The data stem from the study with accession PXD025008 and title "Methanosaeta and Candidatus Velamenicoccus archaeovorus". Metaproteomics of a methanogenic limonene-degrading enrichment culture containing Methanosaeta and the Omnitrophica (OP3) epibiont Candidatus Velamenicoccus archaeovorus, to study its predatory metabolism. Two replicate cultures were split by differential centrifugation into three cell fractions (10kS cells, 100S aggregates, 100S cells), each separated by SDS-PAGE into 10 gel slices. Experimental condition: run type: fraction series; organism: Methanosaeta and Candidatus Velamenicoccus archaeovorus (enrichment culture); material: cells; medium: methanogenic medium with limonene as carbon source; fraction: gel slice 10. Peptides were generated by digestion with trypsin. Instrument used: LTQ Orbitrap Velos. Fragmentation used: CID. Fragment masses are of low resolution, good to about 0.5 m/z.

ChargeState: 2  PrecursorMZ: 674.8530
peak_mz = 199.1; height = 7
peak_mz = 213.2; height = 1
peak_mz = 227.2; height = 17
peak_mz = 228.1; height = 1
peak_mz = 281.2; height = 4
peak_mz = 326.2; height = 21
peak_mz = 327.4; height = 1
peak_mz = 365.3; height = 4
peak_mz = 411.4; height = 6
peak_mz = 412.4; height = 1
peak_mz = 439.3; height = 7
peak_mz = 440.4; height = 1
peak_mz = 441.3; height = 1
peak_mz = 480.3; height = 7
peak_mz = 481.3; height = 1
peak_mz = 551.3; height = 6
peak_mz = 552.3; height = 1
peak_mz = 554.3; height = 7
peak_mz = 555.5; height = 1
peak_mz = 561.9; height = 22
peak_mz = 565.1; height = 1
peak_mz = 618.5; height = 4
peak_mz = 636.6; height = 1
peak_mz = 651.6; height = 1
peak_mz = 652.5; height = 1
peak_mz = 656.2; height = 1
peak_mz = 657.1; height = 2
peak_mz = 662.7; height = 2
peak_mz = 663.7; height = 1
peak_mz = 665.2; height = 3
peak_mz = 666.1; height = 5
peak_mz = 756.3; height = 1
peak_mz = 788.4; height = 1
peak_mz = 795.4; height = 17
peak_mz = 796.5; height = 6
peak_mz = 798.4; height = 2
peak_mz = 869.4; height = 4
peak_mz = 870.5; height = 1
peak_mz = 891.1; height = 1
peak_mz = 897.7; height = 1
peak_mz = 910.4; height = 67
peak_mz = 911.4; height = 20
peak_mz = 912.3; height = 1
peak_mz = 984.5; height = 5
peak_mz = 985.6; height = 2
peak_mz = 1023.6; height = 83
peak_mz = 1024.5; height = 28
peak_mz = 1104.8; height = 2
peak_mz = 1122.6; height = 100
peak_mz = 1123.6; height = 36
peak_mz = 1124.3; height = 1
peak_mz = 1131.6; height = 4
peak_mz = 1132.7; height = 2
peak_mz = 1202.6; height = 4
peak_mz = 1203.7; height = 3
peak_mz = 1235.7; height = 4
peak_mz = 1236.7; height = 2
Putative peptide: ILVIDDEADFAK
Chance of being right: 0.99
Molecular formula: C61H97N13O21
Theoretical neutral mass: 1347.6922 Da
Error: -0.6 ppm
Intensity explained: 94%
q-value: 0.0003
Observed mass: 1347.691 Da
Order not fixed by the main ion series: D6-E7
Fragment ions: 365.3 [y3], 480.3 [y4], 551.3 [y5], 795.4 [y7], 910.4 [y8], 1023.6 [y9], 1122.6 [y10], 561.9 [y10^2+], 1235.7 [y11], 618.5 [y11^2+], 227.2 [b2], 326.2 [b3], 439.3 [b4], 554.3 [b5], 798.4 [b7], 869.4 [b8], 984.5 [b9], 1131.6 [b10], 1202.6 [b11], 199.1 [a2], 411.4 [a4], 666.1 [prec-H2O^2+], 440.4 [b4 isotope], 481.3 [y4 isotope], 552.3 [y5 isotope], 555.5 [b5 isotope], 796.5 [y7 isotope], 870.5 [b8 isotope], 911.4 [y8 isotope], 985.6 [b9 isotope], 1024.5 [y9 isotope], 1123.6 [y10 isotope], 1132.7 [b10 isotope], 1203.7 [b11 isotope], 1236.7 [y11 isotope]